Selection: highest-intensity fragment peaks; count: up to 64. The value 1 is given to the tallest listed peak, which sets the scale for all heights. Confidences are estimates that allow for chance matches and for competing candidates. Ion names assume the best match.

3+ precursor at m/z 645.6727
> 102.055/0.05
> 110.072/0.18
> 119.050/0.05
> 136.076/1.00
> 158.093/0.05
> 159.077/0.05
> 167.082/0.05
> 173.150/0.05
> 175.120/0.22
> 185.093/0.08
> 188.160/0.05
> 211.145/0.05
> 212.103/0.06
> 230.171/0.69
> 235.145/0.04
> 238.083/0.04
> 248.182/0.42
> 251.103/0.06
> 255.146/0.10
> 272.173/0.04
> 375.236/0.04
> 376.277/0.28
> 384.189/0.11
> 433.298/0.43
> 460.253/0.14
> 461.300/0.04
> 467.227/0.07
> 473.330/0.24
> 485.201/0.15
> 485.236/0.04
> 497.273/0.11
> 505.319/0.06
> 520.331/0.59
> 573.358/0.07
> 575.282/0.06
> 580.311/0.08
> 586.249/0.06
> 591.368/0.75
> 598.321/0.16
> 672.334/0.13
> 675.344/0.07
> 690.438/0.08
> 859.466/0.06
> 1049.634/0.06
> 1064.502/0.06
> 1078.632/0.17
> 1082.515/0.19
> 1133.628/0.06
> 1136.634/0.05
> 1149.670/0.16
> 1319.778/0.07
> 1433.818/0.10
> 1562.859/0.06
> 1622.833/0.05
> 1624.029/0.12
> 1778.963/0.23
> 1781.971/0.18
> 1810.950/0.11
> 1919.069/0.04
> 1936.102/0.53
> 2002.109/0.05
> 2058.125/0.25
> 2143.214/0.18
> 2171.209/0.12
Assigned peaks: y_1 +K(tmt) at 376.277; y_2 +G at 433.298; y_3 +S at 520.331; y_4 +A at 591.368; y_5 +V at 690.438; b_2 +LP at 211.145; b_5 +SAQ at 497.273; b_6 +T at 598.321; b_11 at 1082.515; y_4-H2O at 573.358; b_6-H2O at 580.311; b_11-H2O at 1064.502; int. PSAQ at 384.189; int. PNGTD at 485.201; int. PSAQT at 485.236; Imm-Y at 136.076; cleaved tag at 230.171
Candidate sequences:
  LPSAQTPNGTDYVASGK(tmt) - almost certain
Modified residues: a TMT 6/10/11-plex tag on K17
Calculated monoisotopic mass: 1933.9948 Da
Matched intensity: 48%
Bonds covered: 9 of 16
Taxon: Homo sapiens
Measured neutral mass: 1933.996 Da
Stretches of unproven order: L1-P2, S3-Q5, P7-D11

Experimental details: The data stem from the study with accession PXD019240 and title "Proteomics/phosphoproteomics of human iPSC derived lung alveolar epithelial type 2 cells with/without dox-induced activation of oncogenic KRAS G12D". The sample analysed here came from Homo sapiens. Protease for the digest: trypsin. Acquisition was done on Q Exactive HF-X. Fragments with a clear isotope pattern were recalculated as singly charged ions.